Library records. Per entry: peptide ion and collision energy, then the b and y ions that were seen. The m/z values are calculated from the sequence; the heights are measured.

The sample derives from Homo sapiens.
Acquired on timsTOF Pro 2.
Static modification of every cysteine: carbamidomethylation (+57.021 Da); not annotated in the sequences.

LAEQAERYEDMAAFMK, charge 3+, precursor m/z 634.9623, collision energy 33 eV
278.1533 23 y2
314.1711 40 b3
425.2217 20 y3
442.2296 6 b4
496.2588 17 y4
513.2667 28 b5
567.2960 24 y5
603.2753 54 b10^2
631.2888 24 y10^2
642.3093 3 b6
668.7955 9 b11^2
695.8101 24 y11^2
698.3364 47 y6
731.3287 28 y12^2
795.3580 41 y13^2
798.4105 11 b7
813.3633 16 y7
813.3669 15 b14^2
859.8793 59 y14^2
878.8871 25 b15^2
895.3978 100 y15^2
942.4059 22 y8
961.4738 7 b8
1105.4692 22 y9
1205.5433 19 b10
1261.5704 17 y10
1589.7086 17 y13

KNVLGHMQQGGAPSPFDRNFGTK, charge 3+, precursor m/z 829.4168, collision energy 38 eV
390.7129 100 b7^2
452.2504 39 y4
454.7422 42 b8^2
455.2976 53 b4
512.3191 51 b5
541.2749 21 y9^2
547.2822 7 b10^2
611.3115 76 b12^2
633.3173 84 y11^2
649.3780 34 b6
659.8379 61 b13^2
668.8359 81 y12^2
703.3539 53 b14^2
722.3944 38 y6
725.8573 40 y14^2
825.4145 81 b16^2
853.9159 41 y16^2
882.9279 72 b17^2
908.4771 19 b8
919.4362 40 y17^2
984.4897 35 y8
987.9656 78 y18^2
1016.4763 64 y19^2
1081.5425 39 y9
1093.5571 57 b10
1122.5526 87 y21^2
1170.5687 46 b22^2
1179.5740 47 y22^2
1221.6157 64 b12
1265.6273 61 y11
1336.6644 39 y12

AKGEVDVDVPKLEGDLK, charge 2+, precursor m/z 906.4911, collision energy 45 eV
260.1969 90 y2
432.2453 67 y4
485.2718 71 b5
600.2988 86 b6
674.3719 77 y6
699.3672 76 b7
814.3941 100 b8
899.5197 99 y8
913.4625 79 b9
998.5881 71 y9
1010.5153 78 b10
1113.6150 77 y10
1327.7103 51 y12
1426.7788 47 y13
1612.8429 56 y15